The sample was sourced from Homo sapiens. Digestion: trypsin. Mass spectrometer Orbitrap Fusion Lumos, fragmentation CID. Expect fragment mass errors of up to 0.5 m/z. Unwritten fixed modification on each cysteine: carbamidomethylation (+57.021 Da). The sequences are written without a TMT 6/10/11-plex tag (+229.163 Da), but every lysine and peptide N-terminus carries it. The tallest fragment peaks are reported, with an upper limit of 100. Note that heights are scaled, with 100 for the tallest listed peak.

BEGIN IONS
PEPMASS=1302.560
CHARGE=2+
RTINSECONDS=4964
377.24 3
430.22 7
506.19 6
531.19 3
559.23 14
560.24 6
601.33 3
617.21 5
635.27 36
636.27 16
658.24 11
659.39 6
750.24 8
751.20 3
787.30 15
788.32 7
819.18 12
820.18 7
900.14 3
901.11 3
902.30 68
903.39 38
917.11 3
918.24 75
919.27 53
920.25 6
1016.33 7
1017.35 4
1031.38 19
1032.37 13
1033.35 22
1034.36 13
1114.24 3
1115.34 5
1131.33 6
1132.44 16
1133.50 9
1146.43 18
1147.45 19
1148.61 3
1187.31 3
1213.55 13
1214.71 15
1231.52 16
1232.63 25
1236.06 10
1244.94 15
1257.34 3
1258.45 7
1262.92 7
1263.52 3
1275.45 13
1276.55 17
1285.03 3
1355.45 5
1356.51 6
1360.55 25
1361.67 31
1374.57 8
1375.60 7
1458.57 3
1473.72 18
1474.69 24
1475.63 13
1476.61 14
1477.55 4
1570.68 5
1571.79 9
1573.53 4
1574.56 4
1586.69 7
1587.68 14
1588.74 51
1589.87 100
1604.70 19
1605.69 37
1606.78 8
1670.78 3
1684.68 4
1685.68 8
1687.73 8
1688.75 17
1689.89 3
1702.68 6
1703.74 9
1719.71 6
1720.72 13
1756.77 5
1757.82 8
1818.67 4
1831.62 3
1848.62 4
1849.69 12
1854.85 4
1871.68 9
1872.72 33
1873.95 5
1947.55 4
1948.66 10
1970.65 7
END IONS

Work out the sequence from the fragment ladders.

The precursor sits at m/z 1302.560 with charge 2+, so the neutral mass is 2603.105 Da.

Stepping through the y ions from the C-terminus, beginning from water plus a proton (19.018):
y? 377.24: +358.22 = a gap (residues unknown)
y? 506.19: +128.95 = E
y? 635.27: +129.08 = E
y? 750.24: +114.97 = D
y? 917.11: +166.87 = a gap (residues unknown)
y? 1016.33: +99.22 = V
y? 1131.33: +115.00 = D
y? 1573.53: +442.20 = a gap (residues unknown)
y? 1702.68: +129.15 = E
From: last y ion; to: whole peptide (MH+); difference: 901.43 = a gap (residues unknown)

b-ion series, N-terminus onward, starting at 1.007 (a proton):
b2 430.22: +429.21 = a gap, perhaps A + E, or L/I + S, or T + V, after taking off the terminal +229.16
b3 559.23: +129.01 = E
b4 658.24: +99.01 = V
b5 787.30: +129.06 = E
b6 902.30: +115.00 = D
b7 1031.38: +129.08 = E
b8 1132.44: +101.06 = T
b9 1231.52: +99.08 = V
b10 1360.55: +129.03 = E
b11 1473.72: +113.17 = L/I
b12 1588.74: +115.02 = D
b13 1687.73: +98.99 = V
b? 1854.85: +167.12 = a gap (residues unknown)

So far the sequence reads <gap 429.21>EVEDETVELDV<gap 167.12>DEE<gap 358.22>, with masses in place of the unread parts. Leu and Ile weigh the same, so both are written L.

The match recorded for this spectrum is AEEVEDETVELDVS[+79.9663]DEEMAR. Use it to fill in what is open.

429.21 = [+229.1629]-AE (calculated 429.243)
167.12 = S[+79.9663] (calculated 166.998)
358.22 = MAR (calculated 358.179)
The whole peptide comes to 2603.104 Da, against 2603.105 measured.

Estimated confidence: confident
Peak annotations:
y3 377.24
b2 430.22
y4 506.19
a3 531.19
b3 559.23
b3 isotope 560.24
y5-18 617.21
y5 635.27
y5 isotope 636.27
b4 658.24
b4 isotope 659.39
y6 750.24
y6 isotope 751.20
b5 787.30
b5 isotope 788.32
y7-98 819.18
y7-98 isotope 820.18
b6 902.30
b6 isotope 903.39
y7 917.11
y8-98 918.24
y8-98 isotope 919.27
y8 1016.33
y8 isotope 1017.35
b7 1031.38
b7 isotope 1032.37
y9-98 1033.35
y9-98 isotope 1034.36
y9 1131.33
b8 1132.44
b8 isotope 1133.50
y10-98 1146.43
b9-18 1213.55
b9 1231.52
y11-98 1275.45
y11-18 1355.45
y11-17 1356.51
b10 1360.55
y12-98 1374.57
y12-98 isotope 1375.60
b11 1473.72
b12-18 1570.68
y13 1573.53
y13 isotope 1574.56
b12 1588.74
y14-98 1604.70
y14-18 1684.68
y14-17 1685.68
b13 1687.73
y14 1702.68
y15-98 1719.71
b14-98 1756.77
y16-98 1848.62
b14 1854.85
b15-98 1871.68